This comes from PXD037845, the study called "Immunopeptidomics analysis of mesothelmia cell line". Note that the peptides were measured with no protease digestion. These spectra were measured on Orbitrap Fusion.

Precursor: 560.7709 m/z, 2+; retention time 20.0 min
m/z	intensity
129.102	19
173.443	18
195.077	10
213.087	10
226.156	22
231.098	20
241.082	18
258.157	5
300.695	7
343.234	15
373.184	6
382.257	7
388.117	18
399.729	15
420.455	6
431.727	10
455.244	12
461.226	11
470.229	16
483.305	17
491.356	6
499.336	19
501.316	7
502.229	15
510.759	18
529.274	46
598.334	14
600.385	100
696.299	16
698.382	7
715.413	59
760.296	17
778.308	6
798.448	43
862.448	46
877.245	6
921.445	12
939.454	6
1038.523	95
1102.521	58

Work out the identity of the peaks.
226.16 [internal PK], 231.10 [a2], 241.08 [b2-18], 258.16 [internal TR], 300.70 [y5^2], 343.23 [y3], 373.18 [internal DTR], 382.26 [internal RPK], 388.12 [b3-18], 399.73 [y7-64^2], 431.73 [y7^2], 483.31 [internal TRPK], 499.34 [y4], 502.23 [b8^2], 600.39 [y5], 698.38 [y6-17], 715.41 [y6], 760.30 [b6-18], 778.31 [b6], 798.45 [y7-64], 862.45 [y7], 939.45 [b8-64]

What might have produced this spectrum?
* EEM(+15.99)DTRPKV: 99%

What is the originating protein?
Solute carrier family 12 member 6 (SLC12A6, Q9UHW9), residues 138 to 146.

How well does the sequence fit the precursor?
Calc. m/z 560.7688, error +3.8 ppm.